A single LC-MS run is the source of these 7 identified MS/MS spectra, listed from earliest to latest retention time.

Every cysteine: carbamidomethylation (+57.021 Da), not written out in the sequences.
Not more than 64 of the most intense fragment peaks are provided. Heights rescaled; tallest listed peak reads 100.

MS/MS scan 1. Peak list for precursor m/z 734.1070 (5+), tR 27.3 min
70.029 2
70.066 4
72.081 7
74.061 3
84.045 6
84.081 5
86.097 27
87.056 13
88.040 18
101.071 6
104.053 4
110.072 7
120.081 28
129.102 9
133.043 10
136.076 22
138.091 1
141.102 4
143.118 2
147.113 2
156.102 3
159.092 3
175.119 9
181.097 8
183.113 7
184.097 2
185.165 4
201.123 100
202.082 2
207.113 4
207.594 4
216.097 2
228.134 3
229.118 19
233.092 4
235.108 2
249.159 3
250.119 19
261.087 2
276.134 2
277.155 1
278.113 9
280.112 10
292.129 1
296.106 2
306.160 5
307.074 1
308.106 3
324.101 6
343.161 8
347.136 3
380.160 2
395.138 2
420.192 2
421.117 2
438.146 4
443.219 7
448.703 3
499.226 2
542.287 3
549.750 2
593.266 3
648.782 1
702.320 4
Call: DLNYCFSGMSDHRYGDGGSSFQSTTGHCVHMR
Reliability: high
Modifications: only the fixed ones
Error: +1.6 ppm
Peak annotations: 201.123 -> a2; 120.081 -> imm F; 86.097 -> imm L/I; 136.076 -> imm Y; 229.118 -> b2; 250.119 -> int(NY-CO); 88.040 -> a1; 87.056 -> imm N; 280.112 -> int(CF-CO); 133.043 -> imm C(cam); 278.113 -> int(NY); 175.119 -> y1; 343.161 -> b3; 110.072 -> imm H; 72.081 -> imm V; 443.219 -> y3; 324.101 -> int(YC); 101.071 -> imm Q; 84.045 -> imm Q-NH3; 306.160 -> y2; 702.320 -> y5; 438.146 -> int(NYC); 104.053 -> imm M; 207.113 -> int(FS-CO); 308.106 -> int(CF); 542.287 -> y4; 448.703 -> y7++; 593.266 -> y10++; 74.061 -> imm T; 228.134 -> int(LN); 216.097 -> int(QS); 499.226 -> y8++; 202.082 -> int(GGS); 549.750 -> y9++; 420.192 -> y6++; 235.108 -> int(FS); 395.138 -> int(CFS); 296.106 -> int(YC-CO); 276.134 -> int(FQ); 648.782 -> y11-NH3++; 292.129 -> int(FSG)

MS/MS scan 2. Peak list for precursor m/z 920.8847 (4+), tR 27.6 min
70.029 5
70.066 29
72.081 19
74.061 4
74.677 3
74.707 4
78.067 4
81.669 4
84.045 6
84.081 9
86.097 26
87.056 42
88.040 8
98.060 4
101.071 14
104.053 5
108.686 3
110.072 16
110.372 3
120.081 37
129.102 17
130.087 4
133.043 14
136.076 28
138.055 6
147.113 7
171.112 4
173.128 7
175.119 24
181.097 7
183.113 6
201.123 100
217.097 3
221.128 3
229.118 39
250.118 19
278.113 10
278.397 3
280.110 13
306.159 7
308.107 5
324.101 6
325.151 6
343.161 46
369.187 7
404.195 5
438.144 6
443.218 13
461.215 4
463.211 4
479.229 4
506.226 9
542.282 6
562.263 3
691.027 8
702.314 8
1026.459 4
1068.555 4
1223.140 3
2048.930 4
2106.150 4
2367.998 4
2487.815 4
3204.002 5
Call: DLNYCFSGMSDHRYGDGGSTFQSTTGHCVHMR
Reliability: high
Modifications: only the fixed ones
Error: +0.3 ppm
Peak annotations: 201.123 -> a2; 343.161 -> b3; 87.056 -> imm N; 229.118 -> b2; 120.081 -> imm F; 136.076 -> imm Y; 86.097 -> imm L/I; 175.119 -> y1; 250.118 -> int(NY-CO); 72.081 -> imm V; 110.072 -> imm H; 133.043 -> imm C(cam); 101.071 -> imm Q; 280.110 -> int(CF-CO); 443.218 -> y3; 278.113 -> int(NY); 506.226 -> b4; 702.314 -> y5; 88.040 -> a1; 306.159 -> y2; 324.101 -> int(YC); 325.151 -> b3-H2O; 542.282 -> y4; 84.045 -> imm Q-NH3; 438.144 -> int(NYC); 308.107 -> int(CF); 104.053 -> imm M; 74.061 -> imm T

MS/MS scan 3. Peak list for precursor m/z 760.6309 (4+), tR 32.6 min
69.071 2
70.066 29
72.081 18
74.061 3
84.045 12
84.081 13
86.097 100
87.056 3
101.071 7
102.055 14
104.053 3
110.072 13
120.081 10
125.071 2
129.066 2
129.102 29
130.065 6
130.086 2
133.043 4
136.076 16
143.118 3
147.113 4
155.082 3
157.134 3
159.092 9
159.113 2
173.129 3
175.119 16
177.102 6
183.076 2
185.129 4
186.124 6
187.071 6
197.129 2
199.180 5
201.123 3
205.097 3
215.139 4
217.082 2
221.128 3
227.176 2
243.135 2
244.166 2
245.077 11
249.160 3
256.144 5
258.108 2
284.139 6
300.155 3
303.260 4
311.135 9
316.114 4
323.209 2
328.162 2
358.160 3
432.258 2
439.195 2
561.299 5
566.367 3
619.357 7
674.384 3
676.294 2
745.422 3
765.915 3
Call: [-17.0265]-QAQQERDELADEIANSSGKGALALEEKR
Reliability: high
Modifications: cyclisation to pyroglutamate on the N-terminus
Error: +1.3 ppm
Peak annotations: 86.097 -> imm L/I; 175.119 -> y1; 102.055 -> imm E; 84.081 -> imm K-NH3; 84.045 -> a1; 311.135 -> b3; 101.071 -> imm Q; 561.299 -> y4; 316.114 -> int(ADE); 87.056 -> imm N; 674.384 -> y5; 765.915 -> y15++; 745.422 -> y6; 358.160 -> int(DEL); 155.082 -> a2; 300.155 -> int(LAD); 432.258 -> y3; 439.195 -> b4; 183.076 -> b2; 328.162 -> int(AQQ)

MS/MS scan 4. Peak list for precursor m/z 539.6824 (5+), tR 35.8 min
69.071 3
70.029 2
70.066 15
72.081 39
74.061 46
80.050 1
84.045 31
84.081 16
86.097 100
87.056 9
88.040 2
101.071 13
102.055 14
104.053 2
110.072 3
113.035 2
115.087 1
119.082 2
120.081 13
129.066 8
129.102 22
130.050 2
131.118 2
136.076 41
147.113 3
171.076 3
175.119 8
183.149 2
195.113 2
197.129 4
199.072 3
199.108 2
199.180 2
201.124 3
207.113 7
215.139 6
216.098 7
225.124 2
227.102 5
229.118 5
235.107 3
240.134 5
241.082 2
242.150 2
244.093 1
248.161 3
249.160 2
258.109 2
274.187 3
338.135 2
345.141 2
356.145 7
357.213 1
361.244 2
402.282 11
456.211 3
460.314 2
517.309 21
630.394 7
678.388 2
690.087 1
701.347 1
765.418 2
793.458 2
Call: TNEKVELQELNDRFANYIDKVR
Reliability: high
Modifications: none
Error: -0.6 ppm
Peak annotations: 86.097 -> imm L/I; 74.061 -> a1; 136.076 -> imm Y; 72.081 -> imm V; 84.045 -> imm E-H2O; 517.309 -> y4; 84.081 -> imm K-NH3; 102.055 -> imm E; 120.081 -> imm F; 101.071 -> imm Q; 402.282 -> y3; 87.056 -> imm N; 175.119 -> y1; 216.098 -> b2; 630.394 -> y5; 229.118 -> int(VE); 201.124 -> int(VE-CO); 199.072 -> b2-NH3; 274.187 -> y2; 456.211 -> b4-NH3; 242.150 -> int(LQ); 345.141 -> b3; 88.040 -> imm D; 793.458 -> y6; 258.109 -> int(QE); 244.093 -> int(NE); 701.347 -> b6; 357.213 -> int(EKV)
Another precursor seems to contribute: SFYPEEVSSMVLTK/3 at m/z 539.60, with 147.113 -> y1; 235.107 -> b2; 248.161 -> y2; 361.244 -> y3; 460.314 -> y4; 678.388 -> y6; 765.418 -> y7

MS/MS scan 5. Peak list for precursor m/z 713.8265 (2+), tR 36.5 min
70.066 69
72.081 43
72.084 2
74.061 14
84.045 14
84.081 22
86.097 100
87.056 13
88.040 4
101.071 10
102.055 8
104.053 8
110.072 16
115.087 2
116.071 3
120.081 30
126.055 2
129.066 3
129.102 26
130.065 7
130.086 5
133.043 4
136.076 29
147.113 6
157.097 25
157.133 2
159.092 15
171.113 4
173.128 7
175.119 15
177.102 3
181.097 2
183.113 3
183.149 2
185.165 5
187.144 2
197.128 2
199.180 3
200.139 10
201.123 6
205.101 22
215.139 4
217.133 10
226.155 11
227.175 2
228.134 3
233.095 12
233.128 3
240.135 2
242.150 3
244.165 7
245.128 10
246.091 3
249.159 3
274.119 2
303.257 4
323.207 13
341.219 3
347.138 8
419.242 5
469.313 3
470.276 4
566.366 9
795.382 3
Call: TMNLGDFNDIMR
Reliability: high
Modifications: none
Error: +0.3 ppm
Peak annotations: 86.097 -> imm L/I; 120.081 -> imm F; 205.101 -> a2; 175.119 -> y1; 74.061 -> a1; 87.056 -> imm N; 233.095 -> b2; 104.053 -> imm M; 347.138 -> b3; 419.242 -> y3; 88.040 -> imm D; 795.382 -> y6

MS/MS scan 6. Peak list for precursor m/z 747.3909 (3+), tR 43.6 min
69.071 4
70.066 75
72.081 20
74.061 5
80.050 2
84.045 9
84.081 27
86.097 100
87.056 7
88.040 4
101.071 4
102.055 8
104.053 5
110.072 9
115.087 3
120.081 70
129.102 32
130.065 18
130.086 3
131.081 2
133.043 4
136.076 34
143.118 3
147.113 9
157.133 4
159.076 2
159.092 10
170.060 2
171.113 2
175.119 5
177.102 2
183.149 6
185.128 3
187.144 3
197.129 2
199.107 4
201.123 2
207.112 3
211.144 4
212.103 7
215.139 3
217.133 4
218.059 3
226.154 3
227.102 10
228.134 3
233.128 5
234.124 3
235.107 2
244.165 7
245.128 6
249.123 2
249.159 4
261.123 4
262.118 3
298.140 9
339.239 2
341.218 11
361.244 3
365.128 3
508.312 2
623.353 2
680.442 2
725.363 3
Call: FPIKWTAPEAINFGCFTIK
Reliability: high
Modifications: only the fixed ones
Error: +0.4 ppm
Peak annotations: 86.097 -> imm L/I; 70.066 -> imm P; 120.081 -> imm F; 129.102 -> y1-H2O; 84.081 -> imm K-NH3; 227.102 -> int(PE); 159.092 -> imm W; 298.140 -> int(APE); 84.045 -> imm E-H2O; 147.113 -> y1; 102.055 -> imm E; 87.056 -> imm N; 245.128 -> b2; 183.149 -> int(PI-CO); 74.061 -> y1++; 217.133 -> a2; 157.133 -> int(AI-CO); 199.107 -> int(PE-CO); 133.043 -> imm C(cam); 211.144 -> int(PI); 130.086 -> y1-NH3; 361.244 -> y3; 725.363 -> y6; 185.128 -> int(AI); 228.134 -> int(IN); 234.124 -> int(NF-CO); 365.128 -> int(FGC); 187.144 -> int(TI-CO); 215.139 -> int(TI); 262.118 -> int(NF); 218.059 -> int(GC); 197.129 -> int(TI-H2O); 339.239 -> int(PIK); 249.123 -> int(FT); 508.312 -> y4

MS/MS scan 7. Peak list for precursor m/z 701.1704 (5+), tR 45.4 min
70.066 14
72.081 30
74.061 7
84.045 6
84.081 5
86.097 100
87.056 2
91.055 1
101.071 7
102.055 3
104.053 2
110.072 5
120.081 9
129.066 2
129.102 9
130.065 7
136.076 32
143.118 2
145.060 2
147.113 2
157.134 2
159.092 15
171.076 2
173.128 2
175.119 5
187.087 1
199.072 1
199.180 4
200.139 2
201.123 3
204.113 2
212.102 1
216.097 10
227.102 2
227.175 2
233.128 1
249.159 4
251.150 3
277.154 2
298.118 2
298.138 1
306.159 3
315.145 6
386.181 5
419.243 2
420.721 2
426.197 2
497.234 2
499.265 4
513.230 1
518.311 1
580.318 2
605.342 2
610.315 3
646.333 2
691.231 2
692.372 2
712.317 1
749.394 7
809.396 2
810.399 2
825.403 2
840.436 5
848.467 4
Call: TFHIFYYLLSGAGEHLKTDLLLEPYNKYR
Reliability: high
Modifications: none
Error: +0.7 ppm
Peak annotations: 86.097 -> imm L/I; 136.076 -> imm Y; 70.066 -> imm P; 216.097 -> int(SGA); 120.081 -> imm F; 74.061 -> a1; 101.071 -> int(GA-CO); 84.045 -> imm E-H2O; 110.072 -> imm H; 84.081 -> imm K-NH3; 840.436 -> y6; 175.119 -> y1; 386.181 -> b3; 199.180 -> int(LL-CO); 499.265 -> b4; 249.159 -> int(YL-CO); 102.055 -> imm E; 201.123 -> int(LS); 251.150 -> int(HI); 87.056 -> imm N; 173.128 -> int(LS-CO); 277.154 -> int(YL); 227.175 -> int(LL); 129.066 -> int(GA); 646.333 -> b5; 810.399 -> b6 iso1; 809.396 -> b6; 420.721 -> y6++; 145.060 -> int(SG); 580.318 -> y4; 227.102 -> int(EP)

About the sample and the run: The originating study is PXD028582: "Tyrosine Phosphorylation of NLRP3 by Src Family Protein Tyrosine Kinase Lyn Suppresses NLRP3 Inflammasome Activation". Sample source (organism): Mus musculus. Suspension trapping (quartz filter over C18) digestion; Q Exactive HF, MS1 380-1700 m/z at 60,000 resolution, top-10 HCD at 30,000 resolution, 30 s dynamic exclusion; Byonic search. Protein digestion was performed with trypsin. Spectrometer: Q Exactive HF.